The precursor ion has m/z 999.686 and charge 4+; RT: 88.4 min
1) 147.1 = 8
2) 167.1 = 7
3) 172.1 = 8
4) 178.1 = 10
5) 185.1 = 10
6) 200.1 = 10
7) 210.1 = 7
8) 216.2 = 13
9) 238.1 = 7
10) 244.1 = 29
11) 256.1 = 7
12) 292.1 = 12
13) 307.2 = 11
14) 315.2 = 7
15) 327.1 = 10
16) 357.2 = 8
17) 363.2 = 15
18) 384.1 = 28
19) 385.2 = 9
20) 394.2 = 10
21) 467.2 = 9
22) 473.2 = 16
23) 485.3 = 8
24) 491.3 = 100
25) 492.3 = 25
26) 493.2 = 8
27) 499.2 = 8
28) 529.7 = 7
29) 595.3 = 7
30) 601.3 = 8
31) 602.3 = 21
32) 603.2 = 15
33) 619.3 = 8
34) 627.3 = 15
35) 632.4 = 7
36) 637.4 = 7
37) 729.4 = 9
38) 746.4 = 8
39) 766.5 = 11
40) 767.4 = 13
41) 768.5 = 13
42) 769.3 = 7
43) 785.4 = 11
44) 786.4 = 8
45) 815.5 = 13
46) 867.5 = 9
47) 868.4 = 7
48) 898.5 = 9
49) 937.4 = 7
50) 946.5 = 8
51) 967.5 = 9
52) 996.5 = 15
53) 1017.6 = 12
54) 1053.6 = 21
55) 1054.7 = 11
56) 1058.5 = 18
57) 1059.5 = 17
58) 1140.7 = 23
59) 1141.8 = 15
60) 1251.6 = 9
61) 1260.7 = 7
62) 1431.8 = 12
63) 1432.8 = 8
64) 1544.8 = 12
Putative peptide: (+57.02)-ADPSAQTGIC(+57.02)MAVEGDNC(+57.02)VFDGVIYQSGETFQPSC(+57.02)K - low, 60%; else AD(+57.02)PSAQTGIC(+57.02)MAVEGDNC(+57.02)VFDGVIYQSGETFQPSC(+57.02)K - very low, 10%
Too few site-determining ions to place the modification firmly.
What each peak is (first sequence):
y1+	147.1
a2+	216.2
b2+	244.1
y2+	307.2
y3+	394.2
y4-H2O+	473.2
y4+	491.3
y4+ isotope	492.3
b5+	499.2
b10++	529.7
b11++	595.3
y5-H2O+	601.3
y5-NH3+	602.3
y5+	619.3
b6+	627.3
y6+	766.5
b8-H2O+	767.4
b8-NH3+	768.5
b8-NH3+ isotope	769.3
b8+	785.4
y7+	867.5
b9+	898.5
y8+	996.5
b19++	1017.6
y9+	1053.6
y9+ isotope	1054.7
b10+	1058.5
y10+	1140.7
y10+ isotope	1141.8
y11-NH3+	1251.6
b12+	1260.7
y12+	1431.8
y12+ isotope	1432.8
y13+	1544.8

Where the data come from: The proteins underwent trypsin digestion. Fragmentation type: HCD. Fragment tolerance: 0.5 m/z.